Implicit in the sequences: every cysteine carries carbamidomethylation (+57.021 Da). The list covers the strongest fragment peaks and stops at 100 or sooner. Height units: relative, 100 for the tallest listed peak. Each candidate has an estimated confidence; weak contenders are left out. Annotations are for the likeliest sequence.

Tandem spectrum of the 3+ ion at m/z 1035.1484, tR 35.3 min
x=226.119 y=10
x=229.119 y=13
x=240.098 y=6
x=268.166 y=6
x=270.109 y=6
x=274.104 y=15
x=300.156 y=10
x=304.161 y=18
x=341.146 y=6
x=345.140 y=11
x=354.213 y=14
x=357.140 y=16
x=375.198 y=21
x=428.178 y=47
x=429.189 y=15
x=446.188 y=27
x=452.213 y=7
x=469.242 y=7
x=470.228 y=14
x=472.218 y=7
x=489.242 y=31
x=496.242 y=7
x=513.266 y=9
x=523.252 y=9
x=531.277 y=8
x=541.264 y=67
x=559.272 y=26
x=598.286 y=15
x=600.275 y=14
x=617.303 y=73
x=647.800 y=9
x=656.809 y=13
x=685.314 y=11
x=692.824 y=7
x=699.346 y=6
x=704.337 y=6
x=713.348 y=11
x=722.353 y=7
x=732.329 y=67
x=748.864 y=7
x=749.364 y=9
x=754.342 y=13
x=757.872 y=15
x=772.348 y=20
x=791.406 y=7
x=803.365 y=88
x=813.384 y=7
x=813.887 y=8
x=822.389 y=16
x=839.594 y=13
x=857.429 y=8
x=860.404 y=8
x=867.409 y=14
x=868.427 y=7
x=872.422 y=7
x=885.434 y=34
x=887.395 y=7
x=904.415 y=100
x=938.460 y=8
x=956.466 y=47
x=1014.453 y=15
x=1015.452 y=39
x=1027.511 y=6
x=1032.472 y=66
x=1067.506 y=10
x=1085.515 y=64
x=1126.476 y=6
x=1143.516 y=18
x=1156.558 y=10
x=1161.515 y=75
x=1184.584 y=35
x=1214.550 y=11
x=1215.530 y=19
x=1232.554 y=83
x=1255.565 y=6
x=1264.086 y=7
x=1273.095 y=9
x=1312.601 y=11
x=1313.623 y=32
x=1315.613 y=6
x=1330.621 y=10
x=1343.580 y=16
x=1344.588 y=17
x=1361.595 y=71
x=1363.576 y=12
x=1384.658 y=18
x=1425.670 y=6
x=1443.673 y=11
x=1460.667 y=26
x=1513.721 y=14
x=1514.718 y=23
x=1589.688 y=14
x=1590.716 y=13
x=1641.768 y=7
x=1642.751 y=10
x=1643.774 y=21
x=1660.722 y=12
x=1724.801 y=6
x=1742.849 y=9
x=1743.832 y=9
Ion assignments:
304.161	y(2)
375.198	y(3)
489.242	y(4)
617.303	y(5)
732.329	y(6)
803.365	y(7)
904.415	y(8)
1032.472	y(9)
1161.515	y(10)
1232.554	y(11)
1361.595	y(12)
1460.667	y(13)
1589.688	y(14)
1660.722	y(15)
1273.095	y(23)^2+
274.104	b(3)
345.140	b(4)
446.188	b(5)
559.272	b(6)
1027.511	b(10)
1156.558	b(11)
1330.621	b(13)
722.353	b(14)^2+
1514.718	b(15)
757.872	b(15)^2+
1643.774	b(16)
822.389	b(16)^2+
1742.849	b(17)
472.218	y(4)-NH3
600.275	y(5)-NH3
887.395	y(8)-NH3
1014.453	y(9)-H2O
1015.452	y(9)-NH3
1143.516	y(10)-H2O
1214.550	y(11)-H2O
1215.530	y(11)-NH3
1343.580	y(12)-H2O
1642.751	y(15)-H2O
1264.086	y(23)-H2O^2+
428.178	b(5)-H2O
541.264	b(6)-H2O
1312.601	b(13)-H2O
656.809	b(13)-H2O^2+
1425.670	b(14)-H2O
713.348	b(14)-H2O^2+
748.864	b(15)-H2O^2+
749.364	b(15)-NH3^2+
813.384	b(16)-H2O^2+
813.887	b(16)-NH3^2+
531.277	a(6)
226.119	internal-PQ
229.119	internal-EV
300.156	internal-AEV
354.213	internal-PQK
469.242	internal-PQKD
598.286	internal-PQKDE
685.314	internal-PQKDES
1344.588	y(12)-H2O 13C
Top candidate: ASDATIPQKDESSLAEVEAEQTADQNAER (99%)
Mods: none | Elemental formula: C125H203N37O55 | Calculated monoisotopic mass: 3102.4225 Da | Precursor error: +0.3 ppm | Bond coverage: 21 of 28 | From protein: Uncharacterized protein (FUG_LOCUS35225, A0A2H3FTS4) | Organism: Gibberella zeae | Observed mass: 3102.423 Da

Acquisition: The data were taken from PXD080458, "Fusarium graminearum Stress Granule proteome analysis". Sample from Fusarium graminearum. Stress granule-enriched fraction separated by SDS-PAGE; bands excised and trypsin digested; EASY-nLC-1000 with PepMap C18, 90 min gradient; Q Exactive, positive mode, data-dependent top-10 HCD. Experimental condition: extract: stress granule-enriched fraction. Enzyme used for proteolysis: trypsin. MS instrument: Q Exactive.